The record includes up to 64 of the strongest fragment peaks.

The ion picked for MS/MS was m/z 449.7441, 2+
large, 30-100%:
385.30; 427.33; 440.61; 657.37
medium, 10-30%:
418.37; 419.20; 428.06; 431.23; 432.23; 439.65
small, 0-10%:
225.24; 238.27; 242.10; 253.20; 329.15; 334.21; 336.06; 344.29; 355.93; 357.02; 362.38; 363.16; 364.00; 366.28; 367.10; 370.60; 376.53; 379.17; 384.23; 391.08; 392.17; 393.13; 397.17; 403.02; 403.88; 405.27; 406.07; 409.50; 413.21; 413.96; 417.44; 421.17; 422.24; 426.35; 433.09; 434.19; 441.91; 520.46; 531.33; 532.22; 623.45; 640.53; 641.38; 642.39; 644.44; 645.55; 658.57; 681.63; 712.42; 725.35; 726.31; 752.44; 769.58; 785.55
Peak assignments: 657.37 -> y5, 242.10 -> b2 +LQ, 379.17 -> b3 +H, 623.45 -> b5 +MI, 752.44 -> b6 +E, 225.24 -> b2-NH3, 440.61 -> prec-H2O²⁺
ID: LQHMIEK
Certainty: 98%
Modifications: none; Calculated mass: 897.4742 Da; Mass error: -0.6 ppm; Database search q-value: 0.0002; Order taken from the database: L1-Q2, M4-I5

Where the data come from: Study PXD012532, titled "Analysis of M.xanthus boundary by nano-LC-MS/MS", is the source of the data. Sample source (organism): Myxococcus xanthus DK 1622. Recorded for this sample: strain: DK1622; material: colony cells from interaction zone; medium: CTT agar (1.5%); pairing: wild type with wild type (non-boundary); genotype: wild type. The protein sample was treated with trypsin for digestion. Mass spectrometer LTQ Orbitrap Velos, fragmentation CID. MS2 resolution: low (0.5 m/z tolerance).